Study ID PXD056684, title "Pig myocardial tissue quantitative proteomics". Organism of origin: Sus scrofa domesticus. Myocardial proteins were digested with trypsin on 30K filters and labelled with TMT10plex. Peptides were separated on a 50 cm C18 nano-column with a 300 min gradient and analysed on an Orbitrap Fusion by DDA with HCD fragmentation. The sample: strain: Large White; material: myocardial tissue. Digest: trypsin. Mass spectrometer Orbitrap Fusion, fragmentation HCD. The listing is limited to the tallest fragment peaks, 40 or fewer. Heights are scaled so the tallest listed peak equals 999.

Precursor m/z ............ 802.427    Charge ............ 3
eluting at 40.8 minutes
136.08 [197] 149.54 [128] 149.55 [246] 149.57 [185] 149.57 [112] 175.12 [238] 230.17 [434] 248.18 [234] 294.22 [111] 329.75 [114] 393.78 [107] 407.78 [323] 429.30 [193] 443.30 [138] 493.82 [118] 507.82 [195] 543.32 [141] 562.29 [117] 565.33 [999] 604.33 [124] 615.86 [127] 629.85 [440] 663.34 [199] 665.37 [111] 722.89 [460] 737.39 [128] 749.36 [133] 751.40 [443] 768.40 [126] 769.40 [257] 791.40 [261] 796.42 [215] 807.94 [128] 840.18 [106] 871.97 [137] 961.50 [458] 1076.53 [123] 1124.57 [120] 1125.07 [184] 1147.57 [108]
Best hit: [TMT6plex]-K[TMT6plex]VQAEDEADGLQTTQASR
Assignment confidence: 99%
Alternatives: n/a
Backbone bonds with an ion: 13 of 17
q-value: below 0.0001
Precursor neutral mass: 2404.259 Da
Residues the ladder does not order: V2-Q3, T14-S17
Assigned peaks:
136.08 [197][unassigned] 149.54 [128][unassigned] 149.55 [246][unassigned] 149.57 [185][unassigned] 149.57 [112][unassigned] 175.12 [238][y1] 230.17 [434][tag ion] 248.18 [234][unassigned] 294.22 [111][b1²⁺] 329.75 [114][unassigned] 393.78 [107][unassigned] 407.78 [323][b3²⁺] 429.30 [193][unassigned] 443.30 [138][b4²⁺] 493.82 [118][unassigned] 507.82 [195][b5²⁺] 543.32 [141][unassigned] 562.29 [117][y5] 565.33 [999][b6²⁺] 604.33 [124][unassigned] 615.86 [127][unassigned] 629.85 [440][b7²⁺] 663.34 [199][y6] 665.37 [111][b8²⁺] 722.89 [460][b9²⁺] 737.39 [128][unassigned] 749.36 [133][unassigned] 751.40 [443][b10²⁺] 768.40 [126][unassigned] 769.40 [257][unassigned] 791.40 [261][y7] 796.42 [215][parent-H2O³⁺] 807.94 [128][b11²⁺] 840.18 [106][unassigned] 871.97 [137][b12²⁺] 961.50 [458][y9] 1076.53 [123][y10] 1124.57 [120][unassigned] 1125.07 [184][unassigned] 1147.57 [108][y11]